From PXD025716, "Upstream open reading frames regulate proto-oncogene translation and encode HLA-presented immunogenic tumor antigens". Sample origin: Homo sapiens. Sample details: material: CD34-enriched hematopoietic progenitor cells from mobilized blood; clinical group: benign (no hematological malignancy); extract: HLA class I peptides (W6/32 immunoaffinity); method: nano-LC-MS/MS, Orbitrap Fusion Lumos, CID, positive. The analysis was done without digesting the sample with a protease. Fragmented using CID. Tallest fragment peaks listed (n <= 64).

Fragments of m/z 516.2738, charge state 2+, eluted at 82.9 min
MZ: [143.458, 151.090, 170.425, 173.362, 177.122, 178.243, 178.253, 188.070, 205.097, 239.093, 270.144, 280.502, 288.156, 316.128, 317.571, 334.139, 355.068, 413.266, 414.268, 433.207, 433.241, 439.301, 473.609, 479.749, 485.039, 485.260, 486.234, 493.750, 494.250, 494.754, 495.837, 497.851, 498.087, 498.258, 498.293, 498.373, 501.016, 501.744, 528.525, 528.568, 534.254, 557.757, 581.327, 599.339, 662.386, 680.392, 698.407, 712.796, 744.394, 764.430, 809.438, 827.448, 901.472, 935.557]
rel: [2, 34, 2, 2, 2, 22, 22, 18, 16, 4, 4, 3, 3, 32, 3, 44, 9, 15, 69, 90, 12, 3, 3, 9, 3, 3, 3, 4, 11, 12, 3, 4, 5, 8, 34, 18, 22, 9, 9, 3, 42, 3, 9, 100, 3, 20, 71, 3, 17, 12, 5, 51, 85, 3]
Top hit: VTSPLTVEW (0.99)
Molecular formula: C48H74N10O15
Precursor error: -0.5 ppm
Matched intensity: 54%
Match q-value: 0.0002
Order not shown by the fragments: V1-S3, P4-L5
Peak assignments: 599.339 b6, 433.207 y3, 698.407 b7, 827.448 b8, 334.139 y2, 534.254 y4, 498.293 b5, 316.128 y2-H2O, 680.392 b7-H2O, 744.394 y6, 205.097 y1, 581.327 b6-H2O, 809.438 b8-H2O, 270.144 b3-H2O, 288.156 b3